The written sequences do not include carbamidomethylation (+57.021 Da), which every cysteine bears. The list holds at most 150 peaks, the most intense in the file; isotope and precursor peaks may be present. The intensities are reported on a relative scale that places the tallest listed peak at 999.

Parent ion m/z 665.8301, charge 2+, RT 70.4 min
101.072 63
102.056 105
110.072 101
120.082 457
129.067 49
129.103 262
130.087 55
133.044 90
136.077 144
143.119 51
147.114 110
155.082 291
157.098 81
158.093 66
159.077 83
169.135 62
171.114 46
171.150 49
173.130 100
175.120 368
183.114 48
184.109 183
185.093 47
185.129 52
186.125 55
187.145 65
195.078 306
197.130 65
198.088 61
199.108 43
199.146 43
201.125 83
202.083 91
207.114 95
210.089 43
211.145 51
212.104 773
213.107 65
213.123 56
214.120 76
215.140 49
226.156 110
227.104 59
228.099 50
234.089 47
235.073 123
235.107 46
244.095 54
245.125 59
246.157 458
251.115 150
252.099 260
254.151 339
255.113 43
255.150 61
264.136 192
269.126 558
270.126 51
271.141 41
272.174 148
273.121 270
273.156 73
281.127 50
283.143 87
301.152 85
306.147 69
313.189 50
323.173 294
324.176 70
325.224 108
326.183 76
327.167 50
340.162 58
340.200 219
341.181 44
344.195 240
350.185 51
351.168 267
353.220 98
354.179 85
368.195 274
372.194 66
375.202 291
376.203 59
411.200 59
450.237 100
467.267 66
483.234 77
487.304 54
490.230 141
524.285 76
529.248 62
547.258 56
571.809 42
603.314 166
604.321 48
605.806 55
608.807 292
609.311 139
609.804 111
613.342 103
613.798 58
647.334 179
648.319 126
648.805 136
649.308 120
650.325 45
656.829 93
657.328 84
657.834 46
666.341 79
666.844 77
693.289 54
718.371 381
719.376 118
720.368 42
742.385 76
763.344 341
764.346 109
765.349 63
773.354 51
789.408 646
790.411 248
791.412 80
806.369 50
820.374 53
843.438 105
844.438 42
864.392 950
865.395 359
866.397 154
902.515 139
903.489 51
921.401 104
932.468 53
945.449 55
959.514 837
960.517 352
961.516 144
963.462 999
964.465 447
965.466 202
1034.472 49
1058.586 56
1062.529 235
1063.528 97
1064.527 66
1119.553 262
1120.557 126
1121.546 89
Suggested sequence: NPGVVTCLDEAR
Est. probability: 99%
Formula: C54H91N17O20S; Calculated mass: 1329.6347 Da; Bond coverage: 11 of 11; Source protein: Ubiquitin-like modifier-activating enzyme 1 (UBA1, P22314); Location: 228-239; Precursor neutral mass: 1329.646 Da; Order not fixed by the main ion series: none
Matched peaks: y8 963.462, y7 864.392, b2 212.104, b3 269.126, y2 246.157, y8 isotope 964.465, y1 175.120, y7 isotope 865.395, y6 763.344, int. PGV 254.151, b2-NH3 195.078, y11(2+) 608.807, int. PG 155.082, y3 375.202, b4 368.195, b4-NH3 351.168, int. GV-CO 129.103, y10 1119.553, b3-NH3 252.099, y9 1062.529, a4 340.200, y8 2nd isotope 965.466, a2 184.109, y5 603.314, y7 2nd isotope 866.397, b3-H2O 251.115, y4 490.230, y11(2+) isotope 609.311, y10 isotope 1120.557, y6 isotope 764.346, E immonium 102.056, b5-NH3 450.237, int. VT-CO 173.130, int. PGVV 353.220, y9 isotope 1063.528, precursor-H2O(2+) 656.829, C(cam) immonium 133.044, precursor-H2O(2+) isotope 657.328, int. VT 201.125, int. GV 157.098, b5 467.267, y9 2nd isotope 1064.527, y1-NH3 158.093, b2 isotope 213.107, y6 2nd isotope 765.349, y3 isotope 376.203, y8-H2O 945.449, b3 isotope 270.126, b4-H2O 350.185, int. VV-CO 171.150, int. VT-H2O 183.114, y5 isotope 604.321, precursor-H2O(2+) 2nd isotope 657.834, int. VV 199.146
Further peaks fit a co-eluting peptide: ASGGVGLAACQIAR, charge 2, m/z 665.85; its peaks: b2 159.077, b4 273.121, y4 487.304, y5 647.334, y6 718.371, y7 789.408, y9 959.514, y10 1058.586

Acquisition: The sample was sourced from Homo sapiens. Sample details: method: Q Exactive, LC-MS/MS. Method used for fragmentation: HCD.